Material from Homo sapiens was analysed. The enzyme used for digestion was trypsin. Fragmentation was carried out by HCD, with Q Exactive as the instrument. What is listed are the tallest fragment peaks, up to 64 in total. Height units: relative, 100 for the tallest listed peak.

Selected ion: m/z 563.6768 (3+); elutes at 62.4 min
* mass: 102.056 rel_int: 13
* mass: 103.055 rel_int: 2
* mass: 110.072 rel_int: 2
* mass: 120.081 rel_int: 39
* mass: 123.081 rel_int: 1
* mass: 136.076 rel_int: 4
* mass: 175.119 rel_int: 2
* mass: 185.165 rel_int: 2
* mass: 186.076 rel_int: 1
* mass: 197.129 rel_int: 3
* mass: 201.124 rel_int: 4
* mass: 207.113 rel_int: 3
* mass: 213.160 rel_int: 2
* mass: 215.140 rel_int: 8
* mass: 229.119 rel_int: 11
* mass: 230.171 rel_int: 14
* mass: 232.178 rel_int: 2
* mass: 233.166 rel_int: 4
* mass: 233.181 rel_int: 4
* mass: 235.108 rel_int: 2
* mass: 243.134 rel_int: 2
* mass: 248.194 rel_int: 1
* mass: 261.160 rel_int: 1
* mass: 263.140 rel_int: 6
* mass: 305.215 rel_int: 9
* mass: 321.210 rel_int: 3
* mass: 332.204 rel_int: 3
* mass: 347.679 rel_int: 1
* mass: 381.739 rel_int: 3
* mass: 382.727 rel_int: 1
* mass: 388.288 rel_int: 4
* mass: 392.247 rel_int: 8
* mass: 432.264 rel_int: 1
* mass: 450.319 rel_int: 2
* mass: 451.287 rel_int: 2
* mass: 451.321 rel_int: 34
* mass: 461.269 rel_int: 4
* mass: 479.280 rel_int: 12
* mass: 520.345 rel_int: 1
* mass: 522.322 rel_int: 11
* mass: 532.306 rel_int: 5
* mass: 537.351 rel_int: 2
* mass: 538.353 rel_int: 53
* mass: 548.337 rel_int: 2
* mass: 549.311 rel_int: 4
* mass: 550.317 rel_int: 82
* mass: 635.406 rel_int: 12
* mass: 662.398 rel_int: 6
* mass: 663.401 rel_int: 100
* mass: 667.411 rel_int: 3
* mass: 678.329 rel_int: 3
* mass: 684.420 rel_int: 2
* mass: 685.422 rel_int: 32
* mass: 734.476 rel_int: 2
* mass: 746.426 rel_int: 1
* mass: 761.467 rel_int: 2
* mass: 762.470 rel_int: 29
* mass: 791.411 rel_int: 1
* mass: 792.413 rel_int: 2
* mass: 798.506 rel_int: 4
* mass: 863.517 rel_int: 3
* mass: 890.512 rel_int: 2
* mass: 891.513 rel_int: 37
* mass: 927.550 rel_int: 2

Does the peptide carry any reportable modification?
Yes, it carries a TMTpro tag on the N-terminus and a TMTpro tag on K10.

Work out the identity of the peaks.
- b4, 663.401
- b3, 550.317
- y2, 538.353
- immonium F, 120.081
- b6, 891.513
- y1, 451.321
- y3, 685.422
- b5, 762.470
- immonium E, 102.056
- b2, 479.280
- a4, 635.406
- int VE, 229.119
- a3, 522.322
- tag ion, 305.215
- b1, 392.247
- int EI-CO, 215.140
- b3-H2O, 532.306
- int VE-CO, 201.124
- int IF-CO, 233.166
- y4, 798.506
- b2-H2O, 461.269
- a6, 863.517
- y3-H2O, 667.411
- int FS-CO, 207.113
- a5, 734.476
- int IV-CO, 185.165
- a2, 451.287
- y5, 927.550
- int FS, 235.108
- int IV, 213.160
- int EI, 243.134
- int IF, 261.160
- y2-H2O, 520.345

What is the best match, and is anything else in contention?
[TMTpro]-SSAIVEIFSK[TMTpro] - secure, 99%

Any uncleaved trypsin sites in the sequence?
Zero.

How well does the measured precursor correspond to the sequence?
Theory gives m/z 563.6741; the error is then +4.7 ppm.

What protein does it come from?
LIM domain and actin-binding protein 1 (LIMA1, Q9UHB6), residues 31 to 40.

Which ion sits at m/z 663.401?
m/z 663.401 = b4; the first 4 residues (SSAI), charge 1+.